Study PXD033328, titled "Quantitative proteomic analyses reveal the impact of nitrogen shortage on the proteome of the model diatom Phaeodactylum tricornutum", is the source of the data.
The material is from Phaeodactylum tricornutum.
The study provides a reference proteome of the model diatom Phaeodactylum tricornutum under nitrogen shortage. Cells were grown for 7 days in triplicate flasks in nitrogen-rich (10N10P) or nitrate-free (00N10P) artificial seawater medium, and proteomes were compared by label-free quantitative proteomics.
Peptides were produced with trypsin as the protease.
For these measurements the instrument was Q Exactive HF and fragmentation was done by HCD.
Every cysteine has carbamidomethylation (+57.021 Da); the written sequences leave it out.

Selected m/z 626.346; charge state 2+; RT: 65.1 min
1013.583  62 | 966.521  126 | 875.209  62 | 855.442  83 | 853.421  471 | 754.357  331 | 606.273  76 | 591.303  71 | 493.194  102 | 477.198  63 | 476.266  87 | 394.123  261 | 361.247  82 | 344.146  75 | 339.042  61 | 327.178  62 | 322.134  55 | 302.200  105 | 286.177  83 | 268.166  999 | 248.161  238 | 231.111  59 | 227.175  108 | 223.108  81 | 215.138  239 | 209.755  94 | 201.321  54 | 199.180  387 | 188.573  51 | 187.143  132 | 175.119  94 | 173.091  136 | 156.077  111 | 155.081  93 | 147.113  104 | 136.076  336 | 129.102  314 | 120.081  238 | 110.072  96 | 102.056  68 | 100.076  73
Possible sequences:
1) ATLIVYDDLTK	99%
Modifications: none | Intensity explained: 74% | Bond coverage: 9 of 10 | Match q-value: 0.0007 | From protein: ATP synthase subunit alpha, chloroplastic (atpA, A0T0F1) | Taxon: Phaeodactylum tricornutum | Precursor neutral mass: 1250.677 Da | Order taken from the database: A1-T2
Marked peaks:
1013.583  62 <?> | 966.521  126 <y(8)> | 875.209  62 <?> | 855.442  83 <?> | 853.421  471 <y(7)> | 754.357  331 <y(6)> | 606.273  76 <?> | 591.303  71 <y(5)> | 493.194  102 <int. VYDD> | 477.198  63 <?> | 476.266  87 <y(4)> | 394.123  261 <int. YDD> | 361.247  82 <y(3)> | 344.146  75 <int. DDL> | 339.042  61 <?> | 327.178  62 <?> | 322.134  55 <?> | 302.200  105 <?> | 286.177  83 <b(3)> | 268.166  999 <b(3)-H2O> | 248.161  238 <y(2)> | 231.111  59 <?> | 227.175  108 <int. LI> | 223.108  81 <?> | 215.138  239 <int. TL> | 209.755  94 <?> | 201.321  54 <?> | 199.180  387 <int. LI-CO> | 188.573  51 <?> | 187.143  132 <int. TL-CO> | 175.119  94 <?> | 173.091  136 <b(2)> | 156.077  111 <?> | 155.081  93 <b(2)-H2O> | 147.113  104 <y(1)> | 136.076  336 <Imm-Y> | 129.102  314 <y(1)-H2O> | 120.081  238 <?> | 110.072  96 <?> | 102.056  68 <?> | 100.076  73 <?>